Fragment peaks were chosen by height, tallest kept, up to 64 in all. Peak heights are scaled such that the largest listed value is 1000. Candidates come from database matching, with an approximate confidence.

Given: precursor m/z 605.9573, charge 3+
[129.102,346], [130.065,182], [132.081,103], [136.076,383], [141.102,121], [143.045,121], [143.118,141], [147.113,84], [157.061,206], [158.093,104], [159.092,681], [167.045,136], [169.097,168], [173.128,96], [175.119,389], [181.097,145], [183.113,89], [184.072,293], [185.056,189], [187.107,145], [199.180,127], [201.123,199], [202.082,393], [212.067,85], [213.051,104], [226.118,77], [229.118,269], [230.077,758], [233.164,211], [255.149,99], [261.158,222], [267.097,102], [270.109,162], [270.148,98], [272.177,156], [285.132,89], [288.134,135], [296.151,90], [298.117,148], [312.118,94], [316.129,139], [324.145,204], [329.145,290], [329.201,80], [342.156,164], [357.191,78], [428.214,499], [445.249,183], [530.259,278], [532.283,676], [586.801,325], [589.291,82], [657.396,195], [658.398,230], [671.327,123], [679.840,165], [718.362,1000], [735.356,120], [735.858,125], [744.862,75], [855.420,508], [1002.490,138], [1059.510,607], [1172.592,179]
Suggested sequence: NDVEWLGFHWSGNVR
Match confidence: 99%
Modified residues: none
Calculated monoisotopic mass: 1814.8489 Da
Bonds covered: 11 of 14
Source protein: Glutamine--tRNA ligase (glnS, Q8X9H8)
Organism: Escherichia coli
Neutral mass: 1814.850 Da
Residues the ladder does not order: N1-D2, G12-V14
Fragment ions: 718.36 (y6), 230.08 (b2), 159.09 (imm(W)), 532.28 (y5), 1059.51 (y9), 855.42 (y7), 428.21 (y7^2), 202.08 (a2), 175.12 (y1), 586.80 (y10^2), 329.15 (b3), 530.26 (y9^2), 229.12 (internal VE), 324.15 (internal HW), 201.12 (internal VE-CO), 445.25 (y4), 1172.59 (y10), 679.84 (y11^2), 342.16 (internal GFH), 298.12 (internal EW-H2O), 316.13 (internal EW), 1002.49 (y8), 288.13 (internal EW-CO), 735.86 (y12-H2O^2 13C), 671.33 (y11-NH3^2), 735.36 (y12-H2O^2), 213.05 (b2-NH3), 158.09 (y1-NH3), 312.12 (b3-NH3), 296.15 (internal HW-CO), 285.13 (internal FH), 212.07 (b2-H2O), 357.19 (internal WLG)

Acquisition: Material from Escherichia coli was analysed. enzyme=trypsin. Fragmentation: HCD; instrument: Q Exactive.